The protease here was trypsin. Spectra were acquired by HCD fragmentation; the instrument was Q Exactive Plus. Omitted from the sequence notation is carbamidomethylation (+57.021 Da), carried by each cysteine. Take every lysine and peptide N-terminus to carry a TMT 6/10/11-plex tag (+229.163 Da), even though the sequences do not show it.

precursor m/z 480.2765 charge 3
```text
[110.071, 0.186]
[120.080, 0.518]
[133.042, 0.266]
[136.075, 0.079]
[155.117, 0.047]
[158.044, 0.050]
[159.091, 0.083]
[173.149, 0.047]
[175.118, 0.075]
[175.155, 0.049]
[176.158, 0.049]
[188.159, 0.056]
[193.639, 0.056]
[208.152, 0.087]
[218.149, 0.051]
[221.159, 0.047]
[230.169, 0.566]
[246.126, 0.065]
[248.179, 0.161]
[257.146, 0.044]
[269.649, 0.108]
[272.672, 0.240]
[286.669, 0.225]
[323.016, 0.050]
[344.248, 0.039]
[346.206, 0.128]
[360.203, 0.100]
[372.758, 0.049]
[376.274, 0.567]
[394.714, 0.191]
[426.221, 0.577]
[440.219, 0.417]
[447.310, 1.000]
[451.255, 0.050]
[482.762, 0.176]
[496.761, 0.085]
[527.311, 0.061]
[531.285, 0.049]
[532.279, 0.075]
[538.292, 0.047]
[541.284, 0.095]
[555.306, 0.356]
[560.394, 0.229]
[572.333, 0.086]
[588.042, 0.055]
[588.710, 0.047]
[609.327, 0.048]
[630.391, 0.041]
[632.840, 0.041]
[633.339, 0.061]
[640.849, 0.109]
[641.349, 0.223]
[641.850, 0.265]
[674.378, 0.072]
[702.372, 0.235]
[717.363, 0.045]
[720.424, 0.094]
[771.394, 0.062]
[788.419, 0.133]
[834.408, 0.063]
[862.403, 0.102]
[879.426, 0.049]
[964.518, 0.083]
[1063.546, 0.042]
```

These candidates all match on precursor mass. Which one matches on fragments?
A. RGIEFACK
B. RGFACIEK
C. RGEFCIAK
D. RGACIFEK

Answer: C

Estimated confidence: 99%
Peaks accounted for:
ion	m/z
F immonium	120.080
C(cam) immonium	133.042
b1++	193.639
cleaved tag	230.169
b3++	286.669
b4++	360.203
y1+	376.274
b5++	440.219
y2+	447.310
b6++	496.761
b7++	532.279
b3-NH3+	555.306
y3+	560.394
b3+	572.333
b4-NH3+	702.372
y4+	720.424
b5-NH3+	862.403
b5+	879.426
b7+	1063.546